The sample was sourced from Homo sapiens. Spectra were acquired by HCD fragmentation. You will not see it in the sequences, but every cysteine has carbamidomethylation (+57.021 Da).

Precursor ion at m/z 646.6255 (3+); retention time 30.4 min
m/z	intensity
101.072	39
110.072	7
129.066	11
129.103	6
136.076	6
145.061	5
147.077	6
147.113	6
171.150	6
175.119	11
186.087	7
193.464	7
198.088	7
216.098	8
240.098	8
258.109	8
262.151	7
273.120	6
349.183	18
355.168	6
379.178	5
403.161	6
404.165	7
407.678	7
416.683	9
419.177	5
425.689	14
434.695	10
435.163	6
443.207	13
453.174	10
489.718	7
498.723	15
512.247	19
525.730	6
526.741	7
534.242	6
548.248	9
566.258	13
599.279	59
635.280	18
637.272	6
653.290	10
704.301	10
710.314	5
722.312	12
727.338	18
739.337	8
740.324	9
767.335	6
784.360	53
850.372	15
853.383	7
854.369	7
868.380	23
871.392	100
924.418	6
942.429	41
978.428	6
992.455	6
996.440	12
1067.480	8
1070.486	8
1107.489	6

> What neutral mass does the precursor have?
That works out to 1936.855 Da: (m/z − 1.00728) × 3.

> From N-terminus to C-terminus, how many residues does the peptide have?
18 residues in total.

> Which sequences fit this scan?
EDAHLSSQQASGQSYSSR
Estimated confidence: 0.99

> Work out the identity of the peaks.
101.072 is immonium Q | 110.072 is immonium H | 136.076 is immonium Y | 145.061 is internal SG | 175.119 is y(1) | 186.087 is internal GQ | 198.088 is internal SQ-18 | 216.098 is internal SQ | 262.151 is y(2) | 273.120 is internal SGQ | 349.183 is y(3) | 355.168 is y(6)-18^2 | 425.689 is b(8)-18^2 | 434.695 is b(8)^2 | 435.163 is b(4)-18 | 453.174 is b(4) | 489.718 is b(9)-18^2 | 498.723 is b(9)^2 | 512.247 is y(4) | 525.730 is b(10)-17^2 | 526.741 is y(10)-18^2 | 534.242 is b(10)^2 | 548.248 is b(5)-18 | 566.258 is b(5) | 599.279 is y(5) | 635.280 is b(6)-18 | 653.290 is b(6) | 710.314 is y(6)-17 | 722.312 is b(7)-18 | 727.338 is y(6) | 740.324 is b(7) | 767.335 is y(7)-17 | 784.360 is y(7) | 850.372 is b(8)-18 | 853.383 is y(8)-18 | 854.369 is y(8)-17 | 868.380 is b(8) | 871.392 is y(8) | 924.418 is y(9)-18 | 942.429 is y(9) | 978.428 is b(9)-18 | 996.440 is b(9) | 1067.480 is b(10) | 1070.486 is y(10)

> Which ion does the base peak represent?
m/z 871.392 represents y(8), namely the last 8 residues (SGQSYSSR), charge 1+.